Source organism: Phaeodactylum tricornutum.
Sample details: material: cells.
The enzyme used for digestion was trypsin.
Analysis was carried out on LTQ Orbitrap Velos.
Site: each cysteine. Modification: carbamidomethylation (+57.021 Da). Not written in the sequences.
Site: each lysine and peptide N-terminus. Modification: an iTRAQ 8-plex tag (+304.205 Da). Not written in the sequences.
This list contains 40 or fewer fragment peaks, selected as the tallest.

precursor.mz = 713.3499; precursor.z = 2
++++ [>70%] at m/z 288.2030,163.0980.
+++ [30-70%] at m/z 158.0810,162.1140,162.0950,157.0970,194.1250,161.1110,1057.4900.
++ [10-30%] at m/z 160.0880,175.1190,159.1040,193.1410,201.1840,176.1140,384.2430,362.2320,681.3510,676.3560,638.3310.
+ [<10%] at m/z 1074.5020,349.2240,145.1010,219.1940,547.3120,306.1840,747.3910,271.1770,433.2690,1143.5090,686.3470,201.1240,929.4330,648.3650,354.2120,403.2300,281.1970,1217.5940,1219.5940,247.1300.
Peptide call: GANEAM[+15.9949]EDLR
ID confidence: 99%
Also possible: none
Precursor error: -1.4 ppm; Protein: Histidine--tRNA ligase, cytoplasmic (PTTT1_LOCUS33023, A0A8J9T006); Protein positions: 239-248; Measured neutral mass: 1424.685 Da; Order not shown by the fragments: M6-E7
What each peak is: 288.2030 is y2+; 175.1190 is y1+; 362.2320 is b1+; 681.3510 is parent-CH4SO++; 676.3560 is b4+; 1074.5020 is b8-CH4SO+; 547.3120 is b3+; 747.3910 is b5+; 271.1770 is y2-NH3+; 433.2690 is b2+; 686.3470 is y6-CH4SO+; 929.4330 is y8-CH4SO+; 648.3650 is a4+; 403.2300 is y3+